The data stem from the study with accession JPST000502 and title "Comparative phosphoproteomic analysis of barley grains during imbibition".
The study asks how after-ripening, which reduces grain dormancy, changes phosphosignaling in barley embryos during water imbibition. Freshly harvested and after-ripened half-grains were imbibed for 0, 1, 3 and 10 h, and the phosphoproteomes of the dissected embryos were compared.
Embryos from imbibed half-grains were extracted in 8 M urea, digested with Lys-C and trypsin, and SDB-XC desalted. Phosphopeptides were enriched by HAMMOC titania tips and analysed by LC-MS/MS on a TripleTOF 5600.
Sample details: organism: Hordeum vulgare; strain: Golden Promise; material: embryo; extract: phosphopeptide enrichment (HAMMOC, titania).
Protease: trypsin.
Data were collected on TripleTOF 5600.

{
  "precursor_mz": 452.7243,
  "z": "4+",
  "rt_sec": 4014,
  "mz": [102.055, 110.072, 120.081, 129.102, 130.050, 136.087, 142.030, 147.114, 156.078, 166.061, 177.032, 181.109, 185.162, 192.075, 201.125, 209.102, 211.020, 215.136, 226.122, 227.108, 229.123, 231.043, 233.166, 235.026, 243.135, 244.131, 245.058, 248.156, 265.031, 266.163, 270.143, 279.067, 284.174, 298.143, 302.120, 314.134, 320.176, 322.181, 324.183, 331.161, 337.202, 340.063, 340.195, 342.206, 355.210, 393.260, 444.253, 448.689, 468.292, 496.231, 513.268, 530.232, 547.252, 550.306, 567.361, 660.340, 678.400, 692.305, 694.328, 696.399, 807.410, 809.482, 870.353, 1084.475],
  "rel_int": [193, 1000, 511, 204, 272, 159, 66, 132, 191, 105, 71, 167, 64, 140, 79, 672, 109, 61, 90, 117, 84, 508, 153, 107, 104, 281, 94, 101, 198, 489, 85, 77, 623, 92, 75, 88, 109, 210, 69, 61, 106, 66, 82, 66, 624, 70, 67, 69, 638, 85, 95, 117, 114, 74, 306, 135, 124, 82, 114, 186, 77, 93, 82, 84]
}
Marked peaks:
102.055: immonium E
110.072: immonium H
120.081: immonium F
129.102: y1-H2O
147.114: y1
181.109: internal-AH-CO
201.125: internal-SL
209.102: internal-AH
226.122: b2-H2O
243.135: internal-IE
244.131: b2
266.163: y2-H2O
284.174: y2
314.134: b3-NH3
331.161: b3
340.195: y6-NH3^2
355.210: y3
444.253: b4
468.292: y4
567.361: y5
678.400: y6-H2O
696.399: y6
809.482: y7
Top candidate: KDSLC[Glutathione]FIEVIAHK [55%]
Precursor neutral mass: 1806.868 Da